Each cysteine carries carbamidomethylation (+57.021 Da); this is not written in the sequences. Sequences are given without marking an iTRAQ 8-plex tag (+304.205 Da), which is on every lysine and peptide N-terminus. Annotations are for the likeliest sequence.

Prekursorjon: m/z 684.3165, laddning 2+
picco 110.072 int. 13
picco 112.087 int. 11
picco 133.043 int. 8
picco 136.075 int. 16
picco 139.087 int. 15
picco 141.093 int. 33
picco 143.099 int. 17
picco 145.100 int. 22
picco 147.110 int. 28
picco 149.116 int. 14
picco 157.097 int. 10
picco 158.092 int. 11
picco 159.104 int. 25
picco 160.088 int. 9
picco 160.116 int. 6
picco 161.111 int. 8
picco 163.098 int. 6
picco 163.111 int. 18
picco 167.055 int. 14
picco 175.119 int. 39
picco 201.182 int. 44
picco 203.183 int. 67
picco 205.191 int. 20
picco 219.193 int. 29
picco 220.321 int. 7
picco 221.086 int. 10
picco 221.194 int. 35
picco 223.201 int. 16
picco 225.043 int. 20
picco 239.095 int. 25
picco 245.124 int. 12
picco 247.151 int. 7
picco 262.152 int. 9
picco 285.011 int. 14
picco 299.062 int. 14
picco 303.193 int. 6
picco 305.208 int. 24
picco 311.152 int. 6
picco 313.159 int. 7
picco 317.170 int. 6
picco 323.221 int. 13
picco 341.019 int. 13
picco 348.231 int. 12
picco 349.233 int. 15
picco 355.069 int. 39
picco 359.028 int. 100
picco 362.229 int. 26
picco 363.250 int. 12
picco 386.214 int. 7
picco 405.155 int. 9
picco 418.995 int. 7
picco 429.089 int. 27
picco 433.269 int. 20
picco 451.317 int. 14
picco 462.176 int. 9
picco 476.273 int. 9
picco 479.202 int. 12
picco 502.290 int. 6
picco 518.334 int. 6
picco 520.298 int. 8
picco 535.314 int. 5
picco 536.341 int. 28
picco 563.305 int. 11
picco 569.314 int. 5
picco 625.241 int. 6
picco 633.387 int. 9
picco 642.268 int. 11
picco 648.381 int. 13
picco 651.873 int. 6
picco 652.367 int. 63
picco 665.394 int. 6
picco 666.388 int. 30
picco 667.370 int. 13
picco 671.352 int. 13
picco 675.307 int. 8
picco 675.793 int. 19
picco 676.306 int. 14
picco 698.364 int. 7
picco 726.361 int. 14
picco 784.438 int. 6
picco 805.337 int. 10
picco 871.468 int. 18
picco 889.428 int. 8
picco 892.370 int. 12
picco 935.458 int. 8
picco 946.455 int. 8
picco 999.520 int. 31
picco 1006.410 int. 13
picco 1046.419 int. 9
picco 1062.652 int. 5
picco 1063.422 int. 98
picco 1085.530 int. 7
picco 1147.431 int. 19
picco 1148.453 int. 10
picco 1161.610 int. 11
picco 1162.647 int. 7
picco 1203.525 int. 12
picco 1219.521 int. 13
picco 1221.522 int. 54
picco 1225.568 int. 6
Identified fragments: y1 +R at 175.119 | y2 +S at 262.152 | y4 +GC at 479.202 | y5 +Y at 642.268 | y6 +Y at 805.337 | y7 +S at 892.370 | y8 +N at 1006.410 | b1 +G at 362.229 | b2 +N at 476.273 | b3 +S at 563.305 | b4 +Y at 726.361 | b5 +Y at 889.428 | b6 +G at 946.455 | y1-NH3 at 158.092 | y2-NH3 at 245.124 | y3-NH3 at 405.155 | y4-NH3 at 462.176 | y5-NH3 at 625.241 | a3 at 535.314 | p-H2O++ at 675.307 | p-NH3++ at 675.793 | R-NH3 immonium at 112.087 | C(cam) immonium at 133.043 | Y immonium at 136.075
Interpretation: GNSYYGCSR (almost certain, 99%)
Mods: only the fixed ones
Chemical formula: C50[13C]7H86N17[15N]O19S
Intensity explained: 17%
Bonds covered: 8 of 8
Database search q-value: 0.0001
Precursor neutral mass: 1366.618 Da
Termini: one end was not made by the enzyme
Stretches of unproven order: none

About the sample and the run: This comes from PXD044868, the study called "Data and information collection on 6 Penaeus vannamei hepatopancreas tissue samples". In terms of species, the sample is from Penaeus vannamei. Sample conditions: material: hepatopancreas; treatment: white spot syndrome virus infection; time: 12 h post infection. Digest: trypsin. Tandem mass spectra were obtained on Q Exactive HF.